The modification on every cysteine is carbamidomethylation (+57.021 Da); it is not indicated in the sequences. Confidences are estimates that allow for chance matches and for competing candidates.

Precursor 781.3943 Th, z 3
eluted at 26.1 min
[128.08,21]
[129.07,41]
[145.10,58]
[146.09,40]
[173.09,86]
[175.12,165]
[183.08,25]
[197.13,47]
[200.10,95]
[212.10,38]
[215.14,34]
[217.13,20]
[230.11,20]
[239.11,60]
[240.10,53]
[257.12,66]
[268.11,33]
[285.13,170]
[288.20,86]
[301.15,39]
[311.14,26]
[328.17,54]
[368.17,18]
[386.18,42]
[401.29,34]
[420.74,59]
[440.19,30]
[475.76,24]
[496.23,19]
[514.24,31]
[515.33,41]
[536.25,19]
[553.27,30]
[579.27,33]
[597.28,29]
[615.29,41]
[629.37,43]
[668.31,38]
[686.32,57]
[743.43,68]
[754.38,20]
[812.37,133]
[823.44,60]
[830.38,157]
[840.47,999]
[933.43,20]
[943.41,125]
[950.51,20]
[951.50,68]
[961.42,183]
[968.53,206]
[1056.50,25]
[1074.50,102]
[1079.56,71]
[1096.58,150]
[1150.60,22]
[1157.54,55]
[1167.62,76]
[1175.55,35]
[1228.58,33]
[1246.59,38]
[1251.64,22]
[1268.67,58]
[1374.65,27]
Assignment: FHTQTAGSMLTAQQPNNNIIR
Confidence: 99%
Modifications: none
Intensity explained: 89%
Cleavages seen: 17 of 20
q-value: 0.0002
Residues whose order the peaks leave open: F1-H2, G7-S8, P15-N16
Fragment assignments:
[128.08,21] = unassigned
[129.07,41] = internal AG
[145.10,58] = internal TA-CO
[146.09,40] = unassigned
[173.09,86] = internal TA
[175.12,165] = y1
[183.08,25] = unassigned
[197.13,47] = internal LT-H2O
[200.10,95] = internal AQ
[212.10,38] = internal PN
[215.14,34] = internal LT
[217.13,20] = unassigned
[230.11,20] = internal TQ
[239.11,60] = internal HT
[240.10,53] = unassigned
[257.12,66] = unassigned
[268.11,33] = unassigned
[285.13,170] = b2
[288.20,86] = y2
[301.15,39] = internal QTA
[311.14,26] = unassigned
[328.17,54] = unassigned
[368.17,18] = b3-H2O
[386.18,42] = b3
[401.29,34] = y3
[420.74,59] = y7++
[440.19,30] = internal PNNN
[475.76,24] = unassigned
[496.23,19] = b4-H2O
[514.24,31] = b4
[515.33,41] = y4
[536.25,19] = unassigned
[553.27,30] = internal PNNNI
[579.27,33] = b11-H2O++
[597.28,29] = b5-H2O
[615.29,41] = b5
[629.37,43] = y5
[668.31,38] = b6-H2O
[686.32,57] = b6
[743.43,68] = unassigned
[754.38,20] = unassigned
[812.37,133] = b8-H2O
[823.44,60] = y7-NH3
[830.38,157] = b8
[840.47,999] = y7
[933.43,20] = a9
[943.41,125] = b9-H2O
[950.51,20] = unassigned
[951.50,68] = y8-NH3
[961.42,183] = b9
[968.53,206] = y8
[1056.50,25] = b10-H2O
[1074.50,102] = b10
[1079.56,71] = y9-NH3
[1096.58,150] = y9
[1150.60,22] = y10-NH3
[1157.54,55] = b11-H2O
[1167.62,76] = y10
[1175.55,35] = b11
[1228.58,33] = b12-H2O
[1246.59,38] = b12
[1251.64,22] = y11-NH3
[1268.67,58] = y11
[1374.65,27] = b13

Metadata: Peptides were produced with trypsin as the protease. For these measurements the instrument was Q Exactive HF and fragmentation was done by HCD.